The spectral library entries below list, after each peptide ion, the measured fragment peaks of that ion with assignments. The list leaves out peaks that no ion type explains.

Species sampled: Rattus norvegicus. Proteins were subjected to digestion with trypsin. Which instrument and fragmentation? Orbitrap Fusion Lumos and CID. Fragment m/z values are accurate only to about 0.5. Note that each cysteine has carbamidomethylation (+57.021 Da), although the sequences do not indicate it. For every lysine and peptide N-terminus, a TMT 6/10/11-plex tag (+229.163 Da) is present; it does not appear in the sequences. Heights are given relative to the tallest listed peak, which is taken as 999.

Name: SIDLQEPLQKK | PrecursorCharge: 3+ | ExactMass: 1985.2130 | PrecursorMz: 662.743
moz = 376.2 rel = 76 annotation = y1;
moz = 431.3 rel = 48 annotation = y3++;
moz = 536.5 rel = 782 annotation = y5++;
moz = 545.3 rel = 353 annotation = b3;
moz = 546.3 rel = 64 annotation = b3 13C;
moz = 656.9 rel = 230 annotation = precursor-H2O+++;
moz = 721.4 rel = 344 annotation = y8++;
moz = 733.5 rel = 41 annotation = y2;
moz = 779.1 rel = 91 annotation = y9++;
moz = 786.4 rel = 73 annotation = b5;
moz = 805.9 rel = 56 annotation = b10++;
moz = 835.8 rel = 71 annotation = y10++;
moz = 861.6 rel = 41 annotation = y3;
moz = 915.2 rel = 999 annotation = b6;
moz = 916.3 rel = 532 annotation = b6 13C;
moz = 1071.7 rel = 40 annotation = y5
$$$$
Posterior probability: 0.99

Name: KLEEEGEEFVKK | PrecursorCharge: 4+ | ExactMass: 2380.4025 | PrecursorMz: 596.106
moz = 376.2 rel = 464 annotation = y1;
moz = 415.2 rel = 984 annotation = b3++;
moz = 479.7 rel = 532 annotation = b4++;
moz = 490.4 rel = 999 annotation = y4++;
moz = 544.5 rel = 620 annotation = b5++;
moz = 555.0 rel = 783 annotation = y5++;
moz = 573.1 rel = 266 annotation = b6++;
moz = 587.3 rel = 555 annotation = b1;
moz = 637.5 rel = 571 annotation = b7++;
moz = 648.0 rel = 677 annotation = y7++;
moz = 702.0 rel = 826 annotation = b8++;
moz = 712.5 rel = 775 annotation = y8++;
moz = 733.4 rel = 285 annotation = y2;
moz = 775.4 rel = 558 annotation = b9++;
moz = 777.0 rel = 848 annotation = y9++;
moz = 832.6 rel = 436 annotation = y3;
moz = 841.6 rel = 284 annotation = y10++
$$$$
Posterior probability: 0.99

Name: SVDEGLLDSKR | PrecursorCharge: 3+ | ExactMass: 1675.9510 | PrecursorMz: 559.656
moz = 175.1 rel = 52 annotation = y1;
moz = 310.3 rel = 864 annotation = y3++;
moz = 367.8 rel = 78 annotation = y4++;
moz = 424.4 rel = 81 annotation = y5++;
moz = 509.5 rel = 650 annotation = y7++;
moz = 531.3 rel = 700 annotation = b3;
moz = 532.3 rel = 101 annotation = y2;
moz = 553.7 rel = 270 annotation = precursor-H2O+++;
moz = 573.9 rel = 999 annotation = y8++;
moz = 602.3 rel = 62 annotation = y3-NH3;
moz = 660.3 rel = 204 annotation = b4;
moz = 717.4 rel = 237 annotation = b5;
moz = 752.0 rel = 307 annotation = b10++;
moz = 830.4 rel = 206 annotation = b6;
moz = 1058.6 rel = 412 annotation = b8;
moz = 1059.6 rel = 106 annotation = b8 13C
$$$$
Posterior probability: 0.99

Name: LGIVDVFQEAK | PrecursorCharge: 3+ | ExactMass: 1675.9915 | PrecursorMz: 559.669
moz = 352.8 rel = 132 annotation = y4++;
moz = 376.3 rel = 966 annotation = y1;
moz = 377.3 rel = 146 annotation = y1 13C;
moz = 413.7 rel = 141 annotation = b6++;
moz = 417.4 rel = 150 annotation = y5-H2O++;
moz = 426.3 rel = 179 annotation = y5++;
moz = 447.3 rel = 721 annotation = y2;
moz = 448.3 rel = 155 annotation = y2 13C;
moz = 487.4 rel = 553 annotation = b7++;
moz = 524.4 rel = 154 annotation = y7-H2O++;
moz = 542.3 rel = 209 annotation = b8-H2O++;
moz = 551.0 rel = 580 annotation = b8++;
moz = 554.0 rel = 134 annotation = precursor-H2O+++;
moz = 576.4 rel = 452 annotation = y3;
moz = 615.9 rel = 837 annotation = b9++;
moz = 651.6 rel = 999 annotation = b10++;
moz = 704.4 rel = 177 annotation = y4;
moz = 826.5 rel = 502 annotation = b6;
moz = 827.5 rel = 283 annotation = b6 13C;
moz = 973.6 rel = 241 annotation = b7
$$$$
Posterior probability: 0.99

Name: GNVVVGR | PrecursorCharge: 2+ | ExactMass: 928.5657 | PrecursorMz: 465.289
moz = 158.1 rel = 186 annotation = y1-NH3;
moz = 175.1 rel = 193 annotation = y1;
moz = 215.1 rel = 209 annotation = y2-NH3;
moz = 287.2 rel = 67 annotation = b1;
moz = 314.2 rel = 244 annotation = y3-NH3;
moz = 331.3 rel = 76 annotation = y3;
moz = 401.2 rel = 151 annotation = b2;
moz = 430.1 rel = 173 annotation = y4;
moz = 456.5 rel = 740 annotation = precursor-H2O++;
moz = 472.3 rel = 111 annotation = a3;
moz = 500.2 rel = 480 annotation = b3;
moz = 529.4 rel = 93 annotation = y5;
moz = 571.4 rel = 59 annotation = a4;
moz = 599.3 rel = 999 annotation = b4;
moz = 643.4 rel = 75 annotation = y6;
moz = 698.4 rel = 689 annotation = b5;
moz = 755.4 rel = 490 annotation = b6
$$$$
Posterior probability: 0.99